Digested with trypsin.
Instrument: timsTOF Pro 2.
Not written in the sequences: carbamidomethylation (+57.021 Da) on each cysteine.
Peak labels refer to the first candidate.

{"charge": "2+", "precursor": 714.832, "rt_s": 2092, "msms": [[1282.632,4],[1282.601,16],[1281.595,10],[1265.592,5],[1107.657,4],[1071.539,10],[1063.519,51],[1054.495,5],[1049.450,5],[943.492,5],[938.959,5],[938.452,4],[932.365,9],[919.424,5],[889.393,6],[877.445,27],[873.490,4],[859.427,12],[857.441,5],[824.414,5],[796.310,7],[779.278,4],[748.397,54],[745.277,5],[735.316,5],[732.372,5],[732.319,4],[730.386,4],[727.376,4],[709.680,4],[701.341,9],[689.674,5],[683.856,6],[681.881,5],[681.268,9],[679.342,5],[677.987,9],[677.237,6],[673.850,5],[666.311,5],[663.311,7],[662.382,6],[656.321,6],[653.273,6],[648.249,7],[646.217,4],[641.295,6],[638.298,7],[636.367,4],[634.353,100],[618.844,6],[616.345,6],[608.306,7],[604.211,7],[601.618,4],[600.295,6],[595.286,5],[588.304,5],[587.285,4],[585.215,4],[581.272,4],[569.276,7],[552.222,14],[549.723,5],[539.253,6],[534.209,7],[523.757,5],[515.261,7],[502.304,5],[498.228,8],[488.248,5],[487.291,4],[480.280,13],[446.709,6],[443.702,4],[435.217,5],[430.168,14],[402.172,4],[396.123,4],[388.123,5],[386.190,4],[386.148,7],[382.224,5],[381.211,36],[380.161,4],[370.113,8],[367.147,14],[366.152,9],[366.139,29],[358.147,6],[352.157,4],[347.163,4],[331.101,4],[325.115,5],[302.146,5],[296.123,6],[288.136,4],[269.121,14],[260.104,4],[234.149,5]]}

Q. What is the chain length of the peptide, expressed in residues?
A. Peptide length = 11 residues.

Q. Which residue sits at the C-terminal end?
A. It is lysine (K).

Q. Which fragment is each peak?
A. 634.353 = y6; 748.397 = y7; 1063.519 = y9; 381.211 = y3; 366.139 = b2; 877.445 = y8; 430.168 = internal WEN; 269.121 = internal NPG; 552.222 = b3; 480.280 = y4; 859.427 = y8-H2O; 1281.595 = y10; 681.268 = b4; 932.365 = b7-NH3; 534.209 = b3-H2O; 616.345 = y6-H2O; 641.295 = y10 2+; 653.273 = a4; 488.248 = internal PGVFS; 523.757 = y9-NH3 2+; 730.386 = y7-H2O

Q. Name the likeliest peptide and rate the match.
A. FW[+31.9898]WENPGVFSK (prob. 90%)

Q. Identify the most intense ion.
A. m/z 634.353: y6, the last 6 residues (PGVFSK), charge 1+.